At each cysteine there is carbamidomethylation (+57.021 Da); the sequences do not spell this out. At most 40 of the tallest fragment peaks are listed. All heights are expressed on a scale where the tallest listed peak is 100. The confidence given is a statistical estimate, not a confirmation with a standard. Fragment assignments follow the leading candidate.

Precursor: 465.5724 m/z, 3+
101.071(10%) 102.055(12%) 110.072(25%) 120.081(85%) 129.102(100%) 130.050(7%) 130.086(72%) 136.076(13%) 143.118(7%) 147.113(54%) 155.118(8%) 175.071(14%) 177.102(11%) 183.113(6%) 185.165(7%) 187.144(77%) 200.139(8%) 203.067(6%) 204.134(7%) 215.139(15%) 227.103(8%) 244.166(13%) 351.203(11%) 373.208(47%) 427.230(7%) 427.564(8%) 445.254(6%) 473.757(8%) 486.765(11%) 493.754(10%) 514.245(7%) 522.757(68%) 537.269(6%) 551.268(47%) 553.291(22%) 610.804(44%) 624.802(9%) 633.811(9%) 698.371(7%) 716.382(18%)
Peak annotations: 102.055 [immonium E], 120.081 [immonium F], 129.102 [y1-H2O], 130.086 [y1-NH3], 147.113 [y1], 175.071 [a2], 187.144 [internal TL-CO], 203.067 [b2], 215.139 [internal TL], 351.203 [y3], 427.230 [y11^3], 427.564 [y11^3 13C], 514.245 [b9-NH3^2], 522.757 [b9^2], 551.268 [b10^2], 624.802 [b11^2]
Candidate sequences:
- DSEARRTLDGFK, probable, 90%
Mods: none
Molecular formula: C58H95N19O21
Theoretical neutral mass: 1393.6950 Da
Share of listed intensity explained: 65%
Protein: Protein GPR107 (Gpr107, Q8BUV8)

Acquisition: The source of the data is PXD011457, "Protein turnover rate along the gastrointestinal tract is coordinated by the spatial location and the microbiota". This sample is of Mus musculus origin. Sample details: fraction: SAX fraction pH 11. Digestion: trypsin. Fragmentation = HCD.